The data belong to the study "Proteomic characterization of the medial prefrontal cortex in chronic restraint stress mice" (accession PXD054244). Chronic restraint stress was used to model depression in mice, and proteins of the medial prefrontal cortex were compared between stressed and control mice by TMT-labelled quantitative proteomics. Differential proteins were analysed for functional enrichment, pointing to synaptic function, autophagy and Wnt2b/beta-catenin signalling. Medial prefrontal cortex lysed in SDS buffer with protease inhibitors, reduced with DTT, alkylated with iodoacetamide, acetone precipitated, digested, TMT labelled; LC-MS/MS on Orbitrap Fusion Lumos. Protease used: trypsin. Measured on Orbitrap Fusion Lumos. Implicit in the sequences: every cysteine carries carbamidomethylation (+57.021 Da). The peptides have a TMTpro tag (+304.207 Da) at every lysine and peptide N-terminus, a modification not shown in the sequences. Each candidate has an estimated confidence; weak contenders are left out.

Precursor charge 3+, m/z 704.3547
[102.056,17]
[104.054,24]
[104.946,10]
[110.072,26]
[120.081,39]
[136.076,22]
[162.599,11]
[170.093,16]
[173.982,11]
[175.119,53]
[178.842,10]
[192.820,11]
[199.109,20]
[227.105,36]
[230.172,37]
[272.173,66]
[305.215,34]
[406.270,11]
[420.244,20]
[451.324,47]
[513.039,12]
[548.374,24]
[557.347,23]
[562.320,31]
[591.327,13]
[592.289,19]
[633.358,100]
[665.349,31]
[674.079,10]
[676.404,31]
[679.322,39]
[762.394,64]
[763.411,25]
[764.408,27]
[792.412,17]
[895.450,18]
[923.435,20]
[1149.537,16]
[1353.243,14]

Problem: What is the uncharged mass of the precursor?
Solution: Take the m/z, subtract 1.00728, multiply what remains by 3, and you get 2110.042 Da.

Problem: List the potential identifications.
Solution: QEAELSPEMISSGSWR, 0.99

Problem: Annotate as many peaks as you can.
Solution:
102.056,immonium E
104.054,immonium M
175.119,y1
305.215,intact tag
562.320,b2
592.289,y5
633.358,b3
679.322,y6
762.394,b4
792.412,y7
923.435,y8
1149.537,y10